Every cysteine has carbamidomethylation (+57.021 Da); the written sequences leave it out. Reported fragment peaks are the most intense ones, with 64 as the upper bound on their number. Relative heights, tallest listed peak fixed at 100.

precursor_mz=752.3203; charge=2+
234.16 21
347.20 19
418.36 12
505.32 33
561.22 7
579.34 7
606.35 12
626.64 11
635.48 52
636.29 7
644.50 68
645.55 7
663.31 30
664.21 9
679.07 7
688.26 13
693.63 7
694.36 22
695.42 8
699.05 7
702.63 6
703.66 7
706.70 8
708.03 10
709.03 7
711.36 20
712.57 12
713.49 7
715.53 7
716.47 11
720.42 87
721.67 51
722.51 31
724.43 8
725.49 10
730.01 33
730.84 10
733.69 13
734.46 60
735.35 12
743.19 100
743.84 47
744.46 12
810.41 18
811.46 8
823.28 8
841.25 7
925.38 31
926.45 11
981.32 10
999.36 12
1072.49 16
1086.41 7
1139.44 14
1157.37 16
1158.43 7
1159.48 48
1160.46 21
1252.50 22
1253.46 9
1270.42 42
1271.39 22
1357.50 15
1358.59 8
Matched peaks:
234.16 y2
347.20 y3
418.36 y4
505.32 y5
606.35 y6
663.31 y7
810.41 y8
925.38 y9
1072.49 y10
1159.48 y11
644.50 y12^2+
694.36 b6
841.25 b7
999.36 b9
1086.41 b10
1157.37 b11
1270.42 b12
1357.50 b13
561.22 b5-18
823.28 b7-18
981.32 b9-18
1139.44 b11-18
1252.50 b12-18
743.19 prec-18^2+
664.21 y7 M+1
695.42 b6 M+1
811.46 y8 M+1
926.45 y9 M+1
1158.43 b11 M+1
1160.46 y11 M+1
1271.39 b12 M+1
1358.59 b13 M+1
Peptide matches:
1. SEQSM[+15.9949]DM[+15.9949]GTSALSK (99%)
Modified residues: oxidation on M5 and oxidation on M7 | Calculated mass: 1502.6229 Da | Precursor error: +2.1 ppm | Explained intensity: 53% | Backbone bonds with an ion: 12 of 13 | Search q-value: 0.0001 | Residues the ladder does not order: S1-E2

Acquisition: The sample: run type: standard; material: synthetic tryptic peptide pool. Mass spectrometer: Orbitrap Fusion ETD. Fragmentation method: CID. MS2 resolution: low (0.5 m/z tolerance). The sample consists of synthetic peptides.